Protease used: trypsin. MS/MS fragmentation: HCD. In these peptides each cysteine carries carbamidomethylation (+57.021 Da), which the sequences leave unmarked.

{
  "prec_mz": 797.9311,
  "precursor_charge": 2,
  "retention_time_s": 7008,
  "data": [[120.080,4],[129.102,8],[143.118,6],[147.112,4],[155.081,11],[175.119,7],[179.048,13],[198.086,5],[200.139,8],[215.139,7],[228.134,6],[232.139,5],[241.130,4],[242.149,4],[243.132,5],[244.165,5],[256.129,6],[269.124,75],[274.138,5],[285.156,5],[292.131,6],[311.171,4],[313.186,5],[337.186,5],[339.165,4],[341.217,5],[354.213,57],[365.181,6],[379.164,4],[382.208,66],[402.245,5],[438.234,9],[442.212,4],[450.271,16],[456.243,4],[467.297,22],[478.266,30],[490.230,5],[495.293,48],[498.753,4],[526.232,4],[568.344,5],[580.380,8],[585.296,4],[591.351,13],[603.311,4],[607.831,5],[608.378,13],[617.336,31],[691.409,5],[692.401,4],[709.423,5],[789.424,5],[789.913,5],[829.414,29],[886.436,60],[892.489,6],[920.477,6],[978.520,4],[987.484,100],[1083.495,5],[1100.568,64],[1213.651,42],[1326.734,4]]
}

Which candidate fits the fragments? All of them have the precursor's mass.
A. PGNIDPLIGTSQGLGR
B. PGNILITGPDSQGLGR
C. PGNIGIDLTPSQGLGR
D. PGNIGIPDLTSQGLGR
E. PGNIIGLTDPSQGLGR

Selected: B, PGNILITGPDSQGLGR. Ion matches (b and y): 10 for A, 17 for B, 10 for C, 10 for D and 13 for E.

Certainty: confident, 99%
Peak annotations: b2 at 155.081; y1 at 175.119; int NI-28 at 200.139; int IT at 215.139; int NI at 228.134; y2 at 232.139; a3 at 241.130; int TGP at 256.129; b3 at 269.124; int GNI at 285.156; int NIL at 341.217; a4 at 354.213; b4-17 at 365.181; b4 at 382.208; y4 at 402.245; a5 at 467.297; b5-17 at 478.266; b5 at 495.293; a6 at 580.380; b6-17 at 591.351; b6 at 608.378; y6 at 617.336; b7-18 at 691.409; b7-17 at 692.401; b7 at 709.423; prec-17^2+ at 789.424; y8 at 829.414; y9 at 886.436; b10 at 978.520; y10 at 987.484; y11 at 1100.568; y12 at 1213.651; y13 at 1326.734